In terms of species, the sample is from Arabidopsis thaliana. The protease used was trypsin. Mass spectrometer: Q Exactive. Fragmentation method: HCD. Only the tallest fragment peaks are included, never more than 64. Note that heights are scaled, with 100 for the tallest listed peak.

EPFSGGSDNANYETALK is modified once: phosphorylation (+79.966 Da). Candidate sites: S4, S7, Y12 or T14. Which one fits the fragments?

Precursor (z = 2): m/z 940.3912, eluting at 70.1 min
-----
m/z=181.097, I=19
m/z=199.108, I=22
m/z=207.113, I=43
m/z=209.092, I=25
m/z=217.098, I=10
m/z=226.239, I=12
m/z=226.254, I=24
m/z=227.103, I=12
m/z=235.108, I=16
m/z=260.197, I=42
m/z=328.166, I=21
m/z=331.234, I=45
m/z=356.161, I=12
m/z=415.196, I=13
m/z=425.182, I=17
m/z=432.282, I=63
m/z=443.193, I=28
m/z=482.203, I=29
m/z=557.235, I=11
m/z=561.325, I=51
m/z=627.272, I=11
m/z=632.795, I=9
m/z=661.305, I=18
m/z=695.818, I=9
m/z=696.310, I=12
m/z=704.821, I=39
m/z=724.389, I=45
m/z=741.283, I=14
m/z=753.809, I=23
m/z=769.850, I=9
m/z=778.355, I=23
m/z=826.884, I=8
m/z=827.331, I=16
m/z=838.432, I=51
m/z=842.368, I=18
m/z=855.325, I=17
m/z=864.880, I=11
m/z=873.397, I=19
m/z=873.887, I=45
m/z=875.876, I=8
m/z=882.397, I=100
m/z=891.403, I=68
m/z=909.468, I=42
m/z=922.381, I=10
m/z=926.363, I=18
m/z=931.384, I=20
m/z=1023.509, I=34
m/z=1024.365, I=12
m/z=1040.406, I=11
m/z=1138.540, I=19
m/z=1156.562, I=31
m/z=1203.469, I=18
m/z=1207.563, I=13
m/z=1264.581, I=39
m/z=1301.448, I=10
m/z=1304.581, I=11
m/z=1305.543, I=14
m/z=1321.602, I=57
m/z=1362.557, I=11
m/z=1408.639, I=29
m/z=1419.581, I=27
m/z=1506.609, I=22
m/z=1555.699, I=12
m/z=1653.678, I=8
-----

y11 at 1305.543, y12 at 1362.557 and y13 at 1419.581 will fit S7 but will not fit S4. The observation of y6 at 724.389, y7 at 838.432 and y8 at 909.468 is consistent with S7 and inconsistent with Y12. There is a fit between y4 at 432.282, y5 at 561.325 and y7 at 838.432 and S7, and none between y4 at 432.282, y5 at 561.325 and y7 at 838.432 and T14. The modification is placed on S7, which gives EPFSGGS[Phospho]DNANYETALK.

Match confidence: 99%
Peak assignments: {"precursor-H3PO4^2+": 891.403, "y4": 432.282, "y13-H3PO4": 1321.602, "y5": 561.325, "y7": 838.432, "y3": 331.234, "y6": 724.389, "internal FS-CO": 207.113, "y2": 260.197, "y8": 909.468, "y14-H3PO4^2+": 704.821, "y12-H3PO4": 1264.581, "y9": 1023.509, "y14-H3PO4": 1408.639, "b4-H2O": 443.193, "y13": 1419.581, "b2-H2O": 209.092, "y14^2+": 753.809, "y15-H3PO4^2+": 778.355, "a2": 199.108, "y14": 1506.609, "precursor-H2O^2+": 931.384, "y10": 1138.540, "y13-H3PO4^2+": 661.305, "internal FS": 235.108, "y11": 1305.543, "y11-H3PO4": 1207.563, "b2": 227.103, "y15-H3PO4": 1555.699, "b3-H2O": 356.161, "y12": 1362.557, "b6-H2O": 557.235, "internal FS-H2O": 217.098, "b12-H2O": 1301.448, "y12-H3PO4^2+": 632.795, "y16-H3PO4^2+": 826.884, "y16^2+": 875.876, "y15": 1653.678}